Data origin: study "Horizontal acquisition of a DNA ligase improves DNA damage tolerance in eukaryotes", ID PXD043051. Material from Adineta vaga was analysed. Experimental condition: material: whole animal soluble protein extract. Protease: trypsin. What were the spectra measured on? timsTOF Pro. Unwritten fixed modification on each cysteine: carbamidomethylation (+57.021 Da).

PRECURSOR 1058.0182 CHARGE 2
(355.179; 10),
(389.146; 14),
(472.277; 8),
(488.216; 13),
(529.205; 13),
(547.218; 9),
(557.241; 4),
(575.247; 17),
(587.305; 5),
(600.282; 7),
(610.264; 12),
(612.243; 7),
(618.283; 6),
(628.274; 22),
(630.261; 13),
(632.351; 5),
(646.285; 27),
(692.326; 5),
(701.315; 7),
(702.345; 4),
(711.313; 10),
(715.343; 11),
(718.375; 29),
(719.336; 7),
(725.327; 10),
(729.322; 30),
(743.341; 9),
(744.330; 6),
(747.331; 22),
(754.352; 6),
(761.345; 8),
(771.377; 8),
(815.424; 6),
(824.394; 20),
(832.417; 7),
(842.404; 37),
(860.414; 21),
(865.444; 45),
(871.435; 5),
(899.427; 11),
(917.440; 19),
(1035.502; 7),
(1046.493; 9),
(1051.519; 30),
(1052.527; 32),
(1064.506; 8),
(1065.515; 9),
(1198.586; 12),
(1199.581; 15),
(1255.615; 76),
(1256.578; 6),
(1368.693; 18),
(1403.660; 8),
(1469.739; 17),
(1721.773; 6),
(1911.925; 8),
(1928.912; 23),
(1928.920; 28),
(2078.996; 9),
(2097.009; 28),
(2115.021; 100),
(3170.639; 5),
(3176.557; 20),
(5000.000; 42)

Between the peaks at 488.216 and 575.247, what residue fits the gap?
A residue mass of 87.032, that of serine (S), matches the observed gap of 87.031.

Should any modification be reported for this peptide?
The answer is no.

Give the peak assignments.
parent	2115.021
y(10)	1255.615
y(7)	865.444
b(8)-18	842.404
y(8) isotope	1052.527
y(8)	1051.519
b(7)-18	729.322
y(6)	718.375
y(16)	1928.920
b(6)	646.285
b(6)-18	628.274
b(7)	747.331
b(8)	860.414
b(9)	917.440
y(11)	1368.693
y(12)	1469.739
b(5)	575.247
y(9) isotope	1199.581
SWD internal	389.146
b(4)	488.216
y(9)	1198.586
b(9)-18	899.427
b(3)-18	355.179
b(10) isotope	1065.515
b(10)-18	1046.493
b(10)	1064.506
a(7)	719.336
a(8)	832.417
b(5)-18	557.241

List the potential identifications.
VSWDSATLGFWFSDLLDR [very high, 99%]

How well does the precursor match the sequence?
Computed m/z 1058.0127, giving +5.2 ppm error.

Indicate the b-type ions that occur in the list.
b4, b5, b6, b7, b8, b9 and b10.